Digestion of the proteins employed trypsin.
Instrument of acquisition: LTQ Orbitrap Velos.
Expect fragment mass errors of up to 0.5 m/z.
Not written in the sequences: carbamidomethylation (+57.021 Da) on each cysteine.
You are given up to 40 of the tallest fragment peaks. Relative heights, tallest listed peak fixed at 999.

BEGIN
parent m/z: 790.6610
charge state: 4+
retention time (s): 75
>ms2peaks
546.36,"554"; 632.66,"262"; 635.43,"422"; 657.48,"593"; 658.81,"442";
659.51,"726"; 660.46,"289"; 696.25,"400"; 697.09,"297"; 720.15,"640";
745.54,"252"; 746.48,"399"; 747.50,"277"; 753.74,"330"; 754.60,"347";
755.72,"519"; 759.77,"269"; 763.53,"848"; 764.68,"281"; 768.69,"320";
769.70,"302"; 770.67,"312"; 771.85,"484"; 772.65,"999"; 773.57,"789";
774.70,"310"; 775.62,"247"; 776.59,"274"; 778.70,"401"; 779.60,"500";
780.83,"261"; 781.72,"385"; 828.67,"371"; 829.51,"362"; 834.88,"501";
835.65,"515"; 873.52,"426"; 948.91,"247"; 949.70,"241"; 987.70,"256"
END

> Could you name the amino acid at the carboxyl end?
That is arginine (R).

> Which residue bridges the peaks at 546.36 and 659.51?
Measured gap 113.15 versus residue mass 113.08: a match to leucine or isoleucine (L/I).

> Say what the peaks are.
546.36 (y4+) | 659.51 (y5+) | 772.65 (y6+) | 873.52 (y7+) | 657.48 (b6+) | 632.66 (b12++) | 987.70 (b19++) | 660.46 (y5+ M+1)

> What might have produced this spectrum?
RADEGKPPLALDSRPPSDALAETLLNEQR, 99%

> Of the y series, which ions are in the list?
y4, y5, y6 and y7.

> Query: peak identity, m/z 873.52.
The ion y7+ gives the peak at m/z 873.52; it corresponds to the last 7 residues (TLLNEQR), charge 1+.

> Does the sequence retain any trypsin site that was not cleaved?
No cut occurred after R1, so the count is 1.